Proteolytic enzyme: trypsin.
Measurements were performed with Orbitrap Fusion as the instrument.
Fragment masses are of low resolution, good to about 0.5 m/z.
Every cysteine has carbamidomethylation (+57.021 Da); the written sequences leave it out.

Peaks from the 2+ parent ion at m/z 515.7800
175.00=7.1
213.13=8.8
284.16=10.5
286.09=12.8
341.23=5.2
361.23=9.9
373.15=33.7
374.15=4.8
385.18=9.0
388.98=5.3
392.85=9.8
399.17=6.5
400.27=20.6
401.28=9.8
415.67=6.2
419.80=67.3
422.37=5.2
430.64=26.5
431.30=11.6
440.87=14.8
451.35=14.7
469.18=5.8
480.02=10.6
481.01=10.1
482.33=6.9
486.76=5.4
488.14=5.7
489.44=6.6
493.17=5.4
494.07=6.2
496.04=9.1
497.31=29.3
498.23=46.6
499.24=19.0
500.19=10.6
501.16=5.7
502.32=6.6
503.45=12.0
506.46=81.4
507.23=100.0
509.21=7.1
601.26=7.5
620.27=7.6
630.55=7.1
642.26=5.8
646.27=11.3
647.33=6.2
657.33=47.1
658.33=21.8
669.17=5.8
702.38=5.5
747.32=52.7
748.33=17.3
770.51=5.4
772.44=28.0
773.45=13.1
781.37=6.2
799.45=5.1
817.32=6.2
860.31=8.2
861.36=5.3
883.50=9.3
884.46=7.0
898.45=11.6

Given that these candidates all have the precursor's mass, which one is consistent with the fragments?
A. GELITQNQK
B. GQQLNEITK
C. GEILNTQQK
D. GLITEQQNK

The answer is GLITEQQNK, option D. Series b and y, matched ions: 4 for A, 2 for B, 2 for C and 11 for D.

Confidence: 99%
Assigned peaks:
y3	388.98
y5	646.27
y6	747.32
y7	860.31
y7^2	430.64
b3	284.16
b4	385.18
b6	642.26
b7	770.51
parent-H2O^2	506.46
y5 isotope	647.33
y6 isotope	748.33
y7 isotope	861.36